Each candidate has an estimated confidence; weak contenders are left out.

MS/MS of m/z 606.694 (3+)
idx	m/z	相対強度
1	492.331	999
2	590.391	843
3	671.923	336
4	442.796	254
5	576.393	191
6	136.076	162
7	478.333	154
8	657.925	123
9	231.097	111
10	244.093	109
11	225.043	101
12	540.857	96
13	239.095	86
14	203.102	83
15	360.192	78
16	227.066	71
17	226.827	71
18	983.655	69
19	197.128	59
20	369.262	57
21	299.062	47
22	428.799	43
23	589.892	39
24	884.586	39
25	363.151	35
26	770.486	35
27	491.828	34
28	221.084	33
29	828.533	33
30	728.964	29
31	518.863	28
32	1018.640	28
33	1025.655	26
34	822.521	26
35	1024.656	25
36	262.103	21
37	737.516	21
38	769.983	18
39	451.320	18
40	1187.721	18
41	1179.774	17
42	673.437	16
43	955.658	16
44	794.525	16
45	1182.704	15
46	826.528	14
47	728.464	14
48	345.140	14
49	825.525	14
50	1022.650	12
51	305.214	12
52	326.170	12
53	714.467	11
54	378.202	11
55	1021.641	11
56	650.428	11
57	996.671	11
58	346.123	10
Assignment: [+304.2071]-K[+304.2071]FVPVYITEN (prob. 99%)
Molecular formula: C74[13C]14H138N14[15N]4O22
Theoretical neutral mass: 1817.0584 Da
Share of listed intensity explained: 71%
Protein's organism: Bdellovibrio bacteriovorus
Cleavage: one end was not made by the enzyme
Stretches of unproven order: E9-N10
Interpreted peaks:
262.103 → y2 +EN
363.151 → y3 +T
737.516 → b1 +[+304.2071]-K[+304.2071]
369.262 → b1^2
884.586 → b2 +F
442.796 → b2^2
983.655 → b3 +V
492.331 → b3^2
540.857 → b4^2 +P
1179.774 → b5 +V
590.391 → b5^2
671.923 → b6^2 +Y
728.464 → b7^2 +I
244.093 → y2-H2O
345.140 → y3-H2O
346.123 → y3-NH3
769.983 → b8-H2O^2
955.658 → a3
197.128 → internal-VP
203.102 → internal-TE-CO
231.097 → internal-TE
360.192 → internal-PVY
378.202 → internal-YIT
136.076 → Y immonium
305.214 → cleaved tag

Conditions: Cleavage enzyme: trypsin. Mass spectrometer: Orbitrap Fusion Lumos.